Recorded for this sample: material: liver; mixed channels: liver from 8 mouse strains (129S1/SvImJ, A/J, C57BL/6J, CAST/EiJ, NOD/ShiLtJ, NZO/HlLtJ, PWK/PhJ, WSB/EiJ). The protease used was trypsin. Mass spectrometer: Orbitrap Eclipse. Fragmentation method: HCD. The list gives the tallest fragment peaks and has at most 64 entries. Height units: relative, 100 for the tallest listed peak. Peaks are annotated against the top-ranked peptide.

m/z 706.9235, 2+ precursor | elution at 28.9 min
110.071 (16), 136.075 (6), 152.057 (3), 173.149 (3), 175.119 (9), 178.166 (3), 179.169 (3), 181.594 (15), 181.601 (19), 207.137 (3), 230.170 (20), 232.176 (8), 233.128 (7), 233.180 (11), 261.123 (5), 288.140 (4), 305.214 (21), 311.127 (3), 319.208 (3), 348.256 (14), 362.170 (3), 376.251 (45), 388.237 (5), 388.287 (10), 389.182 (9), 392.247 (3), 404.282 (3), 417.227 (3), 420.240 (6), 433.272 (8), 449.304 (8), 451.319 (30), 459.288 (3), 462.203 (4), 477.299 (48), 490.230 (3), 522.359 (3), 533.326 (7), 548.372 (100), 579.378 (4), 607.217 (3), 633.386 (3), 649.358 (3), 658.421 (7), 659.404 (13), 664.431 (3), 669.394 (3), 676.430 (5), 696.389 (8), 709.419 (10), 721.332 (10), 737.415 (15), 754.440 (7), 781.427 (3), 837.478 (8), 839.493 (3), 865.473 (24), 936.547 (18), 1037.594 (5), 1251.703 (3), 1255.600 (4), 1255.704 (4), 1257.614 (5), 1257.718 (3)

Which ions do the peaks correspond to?
y1 451.319
y2 548.372
y3 676.430
y4 839.493
y5 936.547
y6 1037.594
b1 376.251
b2 477.299
b4 737.415
b5 865.473
y3-H2O 658.421
y3-NH3 659.404
b2-H2O 459.288
a1 348.256
a2 449.304
a4 709.419
a5 837.478
PY-CO internal 233.128
PY internal 261.123
TPY internal 362.170
PYQ internal 389.182
TPYQ internal 490.230
immonium Y 136.075
intact tag 305.214

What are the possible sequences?
1. [TMTpro]-ATPYQPK[TMTpro] - firm, 99%

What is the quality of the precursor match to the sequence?
Since the calculated m/z is 706.9233, the error works out to +0.3 ppm.

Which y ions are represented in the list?
y1, y2, y3, y4, y5 and y6.